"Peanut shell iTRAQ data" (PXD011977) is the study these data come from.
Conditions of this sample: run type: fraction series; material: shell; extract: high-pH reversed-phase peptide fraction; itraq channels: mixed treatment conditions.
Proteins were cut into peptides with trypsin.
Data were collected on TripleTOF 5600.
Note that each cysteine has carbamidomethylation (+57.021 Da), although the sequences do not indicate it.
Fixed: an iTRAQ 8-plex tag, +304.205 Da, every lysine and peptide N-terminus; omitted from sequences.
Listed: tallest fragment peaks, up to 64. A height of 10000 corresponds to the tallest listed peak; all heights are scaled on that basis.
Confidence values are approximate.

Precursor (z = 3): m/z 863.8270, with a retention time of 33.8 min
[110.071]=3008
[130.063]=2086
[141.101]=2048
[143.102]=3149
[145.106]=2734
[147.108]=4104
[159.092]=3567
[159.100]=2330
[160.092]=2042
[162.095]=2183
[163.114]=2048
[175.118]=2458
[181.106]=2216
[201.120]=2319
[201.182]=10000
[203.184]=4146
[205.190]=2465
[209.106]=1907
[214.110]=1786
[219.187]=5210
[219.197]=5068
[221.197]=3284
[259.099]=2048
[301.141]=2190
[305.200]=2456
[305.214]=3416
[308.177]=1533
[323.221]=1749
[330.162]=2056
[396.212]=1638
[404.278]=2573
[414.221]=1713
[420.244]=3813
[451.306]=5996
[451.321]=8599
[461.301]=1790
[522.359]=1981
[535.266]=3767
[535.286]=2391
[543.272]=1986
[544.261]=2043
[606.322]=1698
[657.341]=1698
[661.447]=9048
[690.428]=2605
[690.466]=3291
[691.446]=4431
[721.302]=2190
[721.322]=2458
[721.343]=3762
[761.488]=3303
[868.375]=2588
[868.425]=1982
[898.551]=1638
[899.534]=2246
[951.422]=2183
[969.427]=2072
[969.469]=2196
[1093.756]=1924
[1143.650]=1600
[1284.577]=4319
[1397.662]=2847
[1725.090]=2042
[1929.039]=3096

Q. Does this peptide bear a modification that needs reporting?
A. No, none.

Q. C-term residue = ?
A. The residue is lysine (K).

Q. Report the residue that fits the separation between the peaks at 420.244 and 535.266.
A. Taking the difference yields 115.022, in agreement with aspartate (D), residue mass 115.027.

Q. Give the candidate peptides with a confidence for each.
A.
  DDADFTWEIVKPLK (prob. 0.99)

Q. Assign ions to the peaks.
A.
661.45  y3
451.32  y1
1284.58  b8
420.24  b1
535.27  b2
159.09  imm W
305.21  intact tag
1929.04  b11
1397.66  b9
721.32  b4
969.47  b6
951.42  b6-H2O
1093.76  y4

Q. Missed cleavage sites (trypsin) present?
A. No missed sites.